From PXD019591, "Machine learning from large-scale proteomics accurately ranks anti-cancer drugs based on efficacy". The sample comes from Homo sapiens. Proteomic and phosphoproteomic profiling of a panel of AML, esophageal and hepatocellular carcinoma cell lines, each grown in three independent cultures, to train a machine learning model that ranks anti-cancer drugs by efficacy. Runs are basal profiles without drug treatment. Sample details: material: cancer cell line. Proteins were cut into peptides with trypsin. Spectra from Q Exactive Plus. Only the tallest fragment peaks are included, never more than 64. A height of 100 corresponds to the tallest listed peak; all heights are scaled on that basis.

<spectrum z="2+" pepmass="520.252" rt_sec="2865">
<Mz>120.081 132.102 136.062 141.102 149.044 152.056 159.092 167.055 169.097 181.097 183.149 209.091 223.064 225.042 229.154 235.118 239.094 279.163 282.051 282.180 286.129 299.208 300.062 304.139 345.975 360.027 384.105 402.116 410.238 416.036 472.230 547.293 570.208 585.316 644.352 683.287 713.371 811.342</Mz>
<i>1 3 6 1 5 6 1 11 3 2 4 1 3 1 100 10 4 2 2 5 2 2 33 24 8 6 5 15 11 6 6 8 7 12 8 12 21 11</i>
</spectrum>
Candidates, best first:
#1 KRMVES[Phospho]PL 0.90
Mods: phosphorylation on S6; Formula: C41H75N12O15PS; Backbone bonds with an ion: 3 of 7; Species: Homo sapiens; Observed mass: 1038.489 Da; Order not shown by the fragments: K1-E5
Peak identities: [(132.102, "y1"), (229.154, "y2"), (644.352, "b5"), (713.371, "b6-H3PO4"), (811.342, "b6")]